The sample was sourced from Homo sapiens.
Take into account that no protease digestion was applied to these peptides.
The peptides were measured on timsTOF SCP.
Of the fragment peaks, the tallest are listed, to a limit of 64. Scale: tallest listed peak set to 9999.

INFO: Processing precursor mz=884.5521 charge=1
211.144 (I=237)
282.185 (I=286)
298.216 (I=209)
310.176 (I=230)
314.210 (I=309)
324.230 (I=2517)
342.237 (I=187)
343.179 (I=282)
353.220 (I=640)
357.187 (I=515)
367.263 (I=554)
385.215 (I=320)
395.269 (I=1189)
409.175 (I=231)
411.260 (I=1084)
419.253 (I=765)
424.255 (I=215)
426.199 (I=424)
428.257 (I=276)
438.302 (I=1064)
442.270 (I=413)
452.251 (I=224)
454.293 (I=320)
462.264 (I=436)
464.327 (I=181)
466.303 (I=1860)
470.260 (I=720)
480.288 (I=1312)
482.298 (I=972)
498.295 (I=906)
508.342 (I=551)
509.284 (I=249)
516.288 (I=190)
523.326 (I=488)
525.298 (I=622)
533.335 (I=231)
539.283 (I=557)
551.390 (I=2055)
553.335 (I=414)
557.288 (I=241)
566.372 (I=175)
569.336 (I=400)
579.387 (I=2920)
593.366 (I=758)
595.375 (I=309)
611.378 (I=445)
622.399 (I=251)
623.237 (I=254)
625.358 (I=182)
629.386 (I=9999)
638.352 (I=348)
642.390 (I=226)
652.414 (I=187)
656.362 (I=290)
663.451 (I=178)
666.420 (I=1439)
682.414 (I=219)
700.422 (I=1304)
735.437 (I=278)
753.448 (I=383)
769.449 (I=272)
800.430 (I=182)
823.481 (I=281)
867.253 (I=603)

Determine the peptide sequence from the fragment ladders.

Precursor: m/z 884.5521; charge: 1+; neutral mass: 883.545 Da.

The y ions, taken from the C-terminus, build up from water plus a proton (19.018):
y ion 419.253: +400.235 = an unresolved gap
y ion 629.386: +210.133 = a gap that fits L/I + P (order open)
y ion 700.422: +71.036 = A
From the last y ion to the whole peptide (MH+): 184.13 = a gap that fits A + L/I (order open)

b series (read from the N-terminus; start 1.007, a proton):
b ion 353.220: +352.213 = an unresolved gap
b ion 466.303: +113.083 = L/I
b ion 579.387: +113.084 = L/I
b ion 666.420: +87.033 = S
b ion 753.448: +87.028 = S
(MH+ - H2O) less the final b ion: 113.09 = L/I

Given the precursor mass, the b ion at 353.220 and the y ion at 629.386 break bonds that are 97.05 apart: P

What the steps support is (184.13 Da)APLLSSL; they leave the rest open. L is written for L/I.

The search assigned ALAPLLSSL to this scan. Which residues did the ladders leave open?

184.13: AL, 184.121 by calculation
Total: 883.538 Da calculated, 883.545 Da from the precursor.

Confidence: very high
Peak identities: {"internal-PL": 211.144, "internal-LAP": 282.185, "internal-LLS": 314.210, "internal-PLL": 324.230, "b4": 353.220, "internal-LAPL": 395.269, "internal-PLLS": 411.260, "y4": 419.253, "a5": 438.302, "b5": 466.303, "internal-PLLSS": 498.295, "a6": 551.390, "b6": 579.387, "y6-H2O": 611.378, "y6": 629.386, "b7": 666.420, "y7-H2O": 682.414, "y7": 700.422, "b8-H2O": 735.437, "b8": 753.448}